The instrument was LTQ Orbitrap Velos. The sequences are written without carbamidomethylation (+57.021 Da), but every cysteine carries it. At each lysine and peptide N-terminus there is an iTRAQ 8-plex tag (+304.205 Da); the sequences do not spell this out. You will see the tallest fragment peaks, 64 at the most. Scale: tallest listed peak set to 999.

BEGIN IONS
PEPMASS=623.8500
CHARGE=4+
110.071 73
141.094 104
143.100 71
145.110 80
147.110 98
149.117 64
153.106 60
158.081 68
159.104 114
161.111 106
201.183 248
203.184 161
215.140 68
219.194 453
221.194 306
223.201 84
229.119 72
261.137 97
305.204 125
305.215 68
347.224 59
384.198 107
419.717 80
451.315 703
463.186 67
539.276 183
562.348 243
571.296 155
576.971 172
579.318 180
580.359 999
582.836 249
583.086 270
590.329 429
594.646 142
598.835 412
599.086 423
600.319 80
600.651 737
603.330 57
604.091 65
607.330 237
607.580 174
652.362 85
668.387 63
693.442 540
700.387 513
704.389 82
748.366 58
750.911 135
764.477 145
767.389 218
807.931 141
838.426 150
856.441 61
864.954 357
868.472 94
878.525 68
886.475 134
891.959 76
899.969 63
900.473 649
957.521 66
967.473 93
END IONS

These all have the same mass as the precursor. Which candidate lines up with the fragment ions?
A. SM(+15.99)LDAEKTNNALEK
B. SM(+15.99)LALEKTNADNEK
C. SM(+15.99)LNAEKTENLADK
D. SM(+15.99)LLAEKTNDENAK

Chosen: A (SM(+15.99)LDAEKTNNALEK). Per candidate, the matched b and y ions number 16 for A, 5 for B, 3 for C and 3 for D.

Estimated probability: 0.99
Ion assignments: LD internal = 229.119, cleaved tag = 305.215, y3++ = 347.224, y1 = 451.315, b2 = 539.276, y2-H2O = 562.348, y2 = 580.359, b3 = 652.362, y3 = 693.442, b7++ = 700.387, b8++ = 750.911, y4 = 764.477, b4 = 767.389, b9++ = 807.931, b5 = 838.426, b10-NH3++ = 856.441, b10++ = 864.954, y5 = 878.525, b11-NH3++ = 891.959, b11++ = 900.473, b6 = 967.473